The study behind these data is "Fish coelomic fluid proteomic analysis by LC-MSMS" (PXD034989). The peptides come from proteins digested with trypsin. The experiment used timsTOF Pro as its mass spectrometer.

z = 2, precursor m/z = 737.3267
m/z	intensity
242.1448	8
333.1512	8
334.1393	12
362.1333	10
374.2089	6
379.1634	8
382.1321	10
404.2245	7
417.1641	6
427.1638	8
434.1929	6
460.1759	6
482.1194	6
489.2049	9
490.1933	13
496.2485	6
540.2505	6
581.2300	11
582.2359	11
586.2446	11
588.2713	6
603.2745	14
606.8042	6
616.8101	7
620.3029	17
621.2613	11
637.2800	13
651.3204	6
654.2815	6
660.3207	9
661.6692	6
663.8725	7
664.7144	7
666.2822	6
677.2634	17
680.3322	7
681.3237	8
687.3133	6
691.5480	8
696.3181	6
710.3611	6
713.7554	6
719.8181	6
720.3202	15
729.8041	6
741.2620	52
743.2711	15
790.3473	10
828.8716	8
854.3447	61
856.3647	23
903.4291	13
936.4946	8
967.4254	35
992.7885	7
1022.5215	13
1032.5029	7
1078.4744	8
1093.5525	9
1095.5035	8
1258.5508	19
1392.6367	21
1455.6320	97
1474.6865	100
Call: QSYQLLC(+57.02)M(+15.99)DGSR
ID confidence: almost certain
Alternatives: nothing close
Calculated mass: 1472.6388 Da
Precursor mass error: +0.0 ppm
Bonds covered: 7 of 11
Order not shown by the fragments: Q1-S2, D9-R12
Peak assignments: y4 (434.1929), y5 (581.2300), y6 (741.2620), y7 (854.3447), y8 (967.4254), y9 (1095.5035), y10 (1258.5508), b3 (379.1634), b5 (620.3029), y6-CH4SO (677.2634), y7-CH4SO (790.3473), y8-CH4SO (903.4291), y9-NH3 (1078.4744), y10-NH3^2 (621.2613), b3-NH3 (362.1333), b4-H2O (489.2049), b4-NH3 (490.1933), b5-NH3 (603.2745)